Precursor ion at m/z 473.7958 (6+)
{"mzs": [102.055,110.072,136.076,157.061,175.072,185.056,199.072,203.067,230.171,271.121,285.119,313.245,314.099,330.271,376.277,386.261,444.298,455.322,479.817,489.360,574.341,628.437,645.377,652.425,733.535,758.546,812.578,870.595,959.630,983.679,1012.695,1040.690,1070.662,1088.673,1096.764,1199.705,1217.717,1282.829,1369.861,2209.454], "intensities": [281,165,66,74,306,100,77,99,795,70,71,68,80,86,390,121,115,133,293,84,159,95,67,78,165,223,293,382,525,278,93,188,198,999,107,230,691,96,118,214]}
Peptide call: [TMT6plex]-KPK[TMT6plex]VEVNTNSGEIIHK[TMT6plex]K[TMT6plex] [tentative]; else K[TMT6plex]PK[TMT6plex]VEVNTNSGEIIHK[TMT6plex]K[TMT6plex] [tentative]
From protein: PH-interacting protein (PHIP, Q8WWQ0) | Protein positions: 1642-1658 | Organism: Homo sapiens | Neutral mass: 2836.731 Da
Fragment annotation (top candidate): 376.277 y(1) | 733.535 y(2) | 870.595 y(3) | 983.679 y(4) | 1096.764 y(5) | 1282.829 y(7) | 1369.861 y(8) | 455.322 b(2) | 812.578 b(3) | 1040.690 b(5) | 330.271 a(1) | 1012.695 a(5) | 102.055 immonium E | 110.072 immonium H | 230.171 whole tag

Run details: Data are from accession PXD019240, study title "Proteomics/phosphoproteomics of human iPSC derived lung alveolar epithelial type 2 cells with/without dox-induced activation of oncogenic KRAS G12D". Origin (species): Homo sapiens. Sample conditions: strain: iPSC line with NKX2-1 GFP and SFTPC tdTomato reporters; material: iPSC-derived alveolar epithelial type 2 cells; genotype: doxycycline-inducible KRAS G12D in AAVS1; extract: whole proteome; tmt mix: doxycycline vs vehicle. Protease for the digest: trypsin. Which instrument? Q Exactive HF-X. Charge deconvolution was applied to those fragments whose charge was readable.